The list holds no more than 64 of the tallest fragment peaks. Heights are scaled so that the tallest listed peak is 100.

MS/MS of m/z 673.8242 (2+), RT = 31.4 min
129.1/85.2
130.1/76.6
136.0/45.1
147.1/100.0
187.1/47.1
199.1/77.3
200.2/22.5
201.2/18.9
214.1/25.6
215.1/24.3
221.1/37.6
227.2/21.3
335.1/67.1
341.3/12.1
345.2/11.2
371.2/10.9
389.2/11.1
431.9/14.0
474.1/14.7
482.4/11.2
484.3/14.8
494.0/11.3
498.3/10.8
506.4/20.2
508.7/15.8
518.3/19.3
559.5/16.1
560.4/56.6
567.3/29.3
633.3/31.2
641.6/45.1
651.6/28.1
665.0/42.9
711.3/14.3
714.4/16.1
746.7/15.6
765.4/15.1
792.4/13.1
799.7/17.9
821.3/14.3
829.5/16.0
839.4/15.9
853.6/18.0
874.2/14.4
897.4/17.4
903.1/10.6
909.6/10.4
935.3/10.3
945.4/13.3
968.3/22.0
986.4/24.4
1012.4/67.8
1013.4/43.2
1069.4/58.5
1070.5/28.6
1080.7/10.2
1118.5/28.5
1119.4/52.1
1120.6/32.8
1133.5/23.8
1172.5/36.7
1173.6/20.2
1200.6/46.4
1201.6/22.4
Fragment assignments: 147.1 y(1); 335.1 y(3); 714.4 y(6); 829.5 y(7); 518.3 b(4); 633.3 b(5); 897.4 b(7); 1012.4 b(8); 1069.4 b(9); 1200.6 b(10); 129.1 y(1)-H2O; 221.1 a(2); 665.0 prec-H2O(2+); 136.0 Y immonium; 1013.4 b(8) M+1; 1070.5 b(9) M+1; 1201.6 b(10) M+1
Proposed peptides:
#1 TFLRDYTDGMK (very strong)
Error: +0.2 ppm; Intensity explained: 41%; Cleavages seen: 6 of 10; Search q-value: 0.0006; Neutral mass: 1345.634 Da

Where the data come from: The peptides come from proteins digested with trypsin. Fragment spectra were generated by HCD and measured on Orbitrap Fusion. Low-resolution MS/MS; allow 0.5 m/z on fragment masses.